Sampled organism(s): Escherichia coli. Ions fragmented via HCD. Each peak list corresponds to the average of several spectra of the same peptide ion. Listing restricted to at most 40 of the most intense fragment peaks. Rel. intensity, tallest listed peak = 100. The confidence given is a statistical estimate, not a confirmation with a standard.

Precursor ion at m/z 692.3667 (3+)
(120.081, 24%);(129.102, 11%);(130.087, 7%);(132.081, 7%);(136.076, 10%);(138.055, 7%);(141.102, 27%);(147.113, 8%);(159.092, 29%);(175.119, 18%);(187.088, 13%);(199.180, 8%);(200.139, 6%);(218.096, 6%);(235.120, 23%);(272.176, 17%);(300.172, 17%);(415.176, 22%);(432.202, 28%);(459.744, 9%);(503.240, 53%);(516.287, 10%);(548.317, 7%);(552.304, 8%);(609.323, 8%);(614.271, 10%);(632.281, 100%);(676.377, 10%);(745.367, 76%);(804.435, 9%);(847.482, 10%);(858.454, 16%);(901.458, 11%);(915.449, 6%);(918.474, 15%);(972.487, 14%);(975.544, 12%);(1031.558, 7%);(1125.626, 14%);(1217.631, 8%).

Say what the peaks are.
Imm-W at 159.092 | y1 at 175.119 | internal PH at 235.120 | a2 at 272.176 | b2 at 300.172 | y3-NH3 at 415.176 | y3 at 432.202 | y4 at 503.240 | internal PHLTV at 548.317 | b9^2 at 552.304 | b10^2 at 609.323 | y5-H2O at 614.271 | y5 at 632.281 | internal PHLTVQ at 676.377 | y6 at 745.367 | b7 at 847.482 | y7 at 858.454 | y8 at 972.487 | b8 at 975.544 | b10 at 1217.631

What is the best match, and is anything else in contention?
LWPHLTVQQNLIEAPC(cam)R
Match probability: 99%
Alternative assignments: none in contention

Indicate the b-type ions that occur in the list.
b2, b7, b8, b9 and b10.

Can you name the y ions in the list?
y1, y3, y4, y5, y6, y7 and y8.